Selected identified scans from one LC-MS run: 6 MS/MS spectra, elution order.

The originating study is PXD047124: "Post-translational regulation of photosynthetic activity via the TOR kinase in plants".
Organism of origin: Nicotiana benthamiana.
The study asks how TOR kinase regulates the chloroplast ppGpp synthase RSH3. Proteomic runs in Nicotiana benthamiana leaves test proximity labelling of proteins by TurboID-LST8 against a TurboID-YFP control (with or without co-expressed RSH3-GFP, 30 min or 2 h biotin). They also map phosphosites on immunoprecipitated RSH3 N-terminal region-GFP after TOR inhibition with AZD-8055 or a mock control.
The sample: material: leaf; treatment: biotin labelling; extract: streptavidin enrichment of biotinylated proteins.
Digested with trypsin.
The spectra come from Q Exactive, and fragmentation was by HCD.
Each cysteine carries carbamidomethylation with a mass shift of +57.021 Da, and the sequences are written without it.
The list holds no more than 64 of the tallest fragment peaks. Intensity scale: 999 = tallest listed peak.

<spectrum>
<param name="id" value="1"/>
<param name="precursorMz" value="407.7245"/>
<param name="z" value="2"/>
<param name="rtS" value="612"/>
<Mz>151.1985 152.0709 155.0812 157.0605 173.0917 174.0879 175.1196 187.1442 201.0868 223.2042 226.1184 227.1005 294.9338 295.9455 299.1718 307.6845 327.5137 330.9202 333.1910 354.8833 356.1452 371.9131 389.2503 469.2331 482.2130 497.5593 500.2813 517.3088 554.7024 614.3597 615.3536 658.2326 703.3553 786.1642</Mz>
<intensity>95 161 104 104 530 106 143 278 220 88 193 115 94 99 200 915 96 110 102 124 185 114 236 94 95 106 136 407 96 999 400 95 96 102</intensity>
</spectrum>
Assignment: AEPQTIR [very likely]
Molecular formula: C34H59N11O12; Error: -0.0 ppm; Explained intensity: 58%; Measured neutral mass: 813.434 Da
Fragment assignments:
173.09 a2
175.12 y1
201.09 b2
226.12 int. PQ
227.10 int. EP
299.17 y5-NH3^2+
307.68 y5^2+
389.25 y3
500.28 y4-NH3
517.31 y4
614.36 y5

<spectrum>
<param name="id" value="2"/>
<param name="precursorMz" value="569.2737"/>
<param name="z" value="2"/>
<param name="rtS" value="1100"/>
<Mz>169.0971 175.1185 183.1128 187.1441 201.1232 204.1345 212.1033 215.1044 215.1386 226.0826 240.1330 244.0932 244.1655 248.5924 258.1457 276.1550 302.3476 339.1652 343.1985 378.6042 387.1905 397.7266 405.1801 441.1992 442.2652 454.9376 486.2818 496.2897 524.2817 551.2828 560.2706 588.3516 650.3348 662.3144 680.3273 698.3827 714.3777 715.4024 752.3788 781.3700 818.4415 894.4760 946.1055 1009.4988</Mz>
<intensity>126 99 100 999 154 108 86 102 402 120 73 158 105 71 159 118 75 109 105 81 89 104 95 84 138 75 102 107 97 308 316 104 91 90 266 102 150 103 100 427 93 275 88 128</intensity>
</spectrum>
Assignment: QDLTEFQEK [near certain]
Molecular formula: C49H76N12O19; Error: -1.9 ppm; Explained intensity: 36%; Measured neutral mass: 1136.533 Da
Fragment assignments:
226.08 b2-H2O
244.09 b2
258.15 y2-H2O
276.16 y2
339.17 b3-H2O
387.19 y3-NH3
405.18 int. EFQ
441.20 b4-NH3
551.28 y4
560.27 precursor-H2O^2+
662.31 y5-H2O
680.33 y5
781.37 y6
1009.50 y8

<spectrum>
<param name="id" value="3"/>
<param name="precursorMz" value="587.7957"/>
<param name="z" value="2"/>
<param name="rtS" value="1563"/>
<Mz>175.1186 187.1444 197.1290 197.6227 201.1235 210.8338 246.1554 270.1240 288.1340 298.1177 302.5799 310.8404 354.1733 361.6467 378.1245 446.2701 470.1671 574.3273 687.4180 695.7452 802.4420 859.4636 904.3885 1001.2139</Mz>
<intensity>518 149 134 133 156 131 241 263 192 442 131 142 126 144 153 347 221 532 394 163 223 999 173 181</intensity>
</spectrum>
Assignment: EWGDLQTVAR [near certain]
Molecular formula: C51H79N15O17; Error: -0.8 ppm; Explained intensity: 68%; Measured neutral mass: 1173.577 Da
Fragment assignments:
175.12 y1
201.12 int. TV
246.16 y2
288.13 a2
298.12 b2-H2O
446.27 y4
470.17 b4-H2O
574.33 y5
687.42 y6
802.44 y7
859.46 y8

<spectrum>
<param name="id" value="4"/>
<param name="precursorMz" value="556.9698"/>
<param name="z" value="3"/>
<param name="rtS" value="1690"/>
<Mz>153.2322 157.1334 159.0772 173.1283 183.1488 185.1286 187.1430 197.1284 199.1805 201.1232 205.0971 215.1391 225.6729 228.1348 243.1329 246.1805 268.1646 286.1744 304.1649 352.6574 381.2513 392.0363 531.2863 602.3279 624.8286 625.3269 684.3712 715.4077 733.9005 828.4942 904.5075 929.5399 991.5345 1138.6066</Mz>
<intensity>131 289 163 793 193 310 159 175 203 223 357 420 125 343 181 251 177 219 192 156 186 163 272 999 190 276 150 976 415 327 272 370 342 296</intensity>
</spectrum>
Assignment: FGVVQFSGTASDKVVK [very likely]
Molecular formula: C76H121N19O23; Error: -0.4 ppm; Explained intensity: 34%; Measured neutral mass: 1667.888 Da
Fragment assignments:
173.13 y3^2+
205.10 b2
246.18 y2
286.17 y5-NH3^2+
304.16 b3
531.29 b5
624.83 y12-H2O^2+
625.33 y12-NH3^2+
904.51 y9
991.53 y10
1138.61 y11

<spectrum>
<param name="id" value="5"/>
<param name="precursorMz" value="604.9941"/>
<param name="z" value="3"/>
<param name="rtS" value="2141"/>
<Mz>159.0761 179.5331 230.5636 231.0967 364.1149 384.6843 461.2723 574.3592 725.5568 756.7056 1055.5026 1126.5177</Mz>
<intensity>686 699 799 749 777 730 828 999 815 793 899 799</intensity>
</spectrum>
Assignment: DDLRLPTDEALLSQVK [very likely]
Molecular formula: C78H133N21O28; Error: -1.3 ppm; Explained intensity: 37%; Measured neutral mass: 1811.960 Da
Fragment assignments:
461.27 y4
574.36 y5
1055.50 b9
1126.52 b10

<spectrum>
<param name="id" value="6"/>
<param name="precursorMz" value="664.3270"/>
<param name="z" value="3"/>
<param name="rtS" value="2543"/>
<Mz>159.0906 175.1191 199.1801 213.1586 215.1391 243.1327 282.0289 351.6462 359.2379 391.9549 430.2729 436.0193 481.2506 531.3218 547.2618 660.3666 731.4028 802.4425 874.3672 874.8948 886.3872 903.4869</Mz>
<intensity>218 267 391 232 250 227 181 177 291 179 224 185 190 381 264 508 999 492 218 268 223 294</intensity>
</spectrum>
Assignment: LLDWGEDGMATAAETAALR [very likely]
Molecular formula: C85H135N23O30S; Error: +6.3 ppm; Explained intensity: 68%; Measured neutral mass: 1989.959 Da
Fragment assignments:
159.09 W immonium
175.12 y1
199.18 a2
359.24 y3
430.27 y4
531.32 y5
660.37 y6
731.40 y7
802.44 y8
874.37 y17-NH3^2+
886.39 b8
903.49 y9